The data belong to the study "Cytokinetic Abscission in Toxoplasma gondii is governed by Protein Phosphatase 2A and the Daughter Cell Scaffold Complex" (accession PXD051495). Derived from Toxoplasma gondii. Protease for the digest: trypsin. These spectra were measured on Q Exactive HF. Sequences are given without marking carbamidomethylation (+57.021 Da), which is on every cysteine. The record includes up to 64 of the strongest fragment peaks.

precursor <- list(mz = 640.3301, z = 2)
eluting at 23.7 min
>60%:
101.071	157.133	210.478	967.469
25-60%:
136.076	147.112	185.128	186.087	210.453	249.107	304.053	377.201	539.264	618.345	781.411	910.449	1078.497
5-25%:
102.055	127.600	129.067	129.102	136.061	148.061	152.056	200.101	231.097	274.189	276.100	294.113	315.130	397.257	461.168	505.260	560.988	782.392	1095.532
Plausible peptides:
1) LAQGEYLQTEK 0.99
Modified residues: none
Molecular formula: C56H90N14O20
Theoretical neutral mass: 1278.6456 Da
Matched intensity: 64%
Residues whose order the peaks leave open: L1-A2, T9-E10
Marked peaks: 147.112 [y1], 377.201 [y3], 505.260 [y4], 618.345 [y5], 781.411 [y6], 910.449 [y7], 967.469 [y8], 1095.532 [y9], 185.128 [b2], 129.102 [y1-H2O], 1078.497 [y9-NH3], 539.264 [y9-H2O++], 157.133 [a2], 186.087 [internal QG], 200.101 [internal AQ], 231.097 [internal TE], 315.130 [internal QGE], 101.071 [Q immonium], 102.055 [E immonium], 136.076 [Y immonium]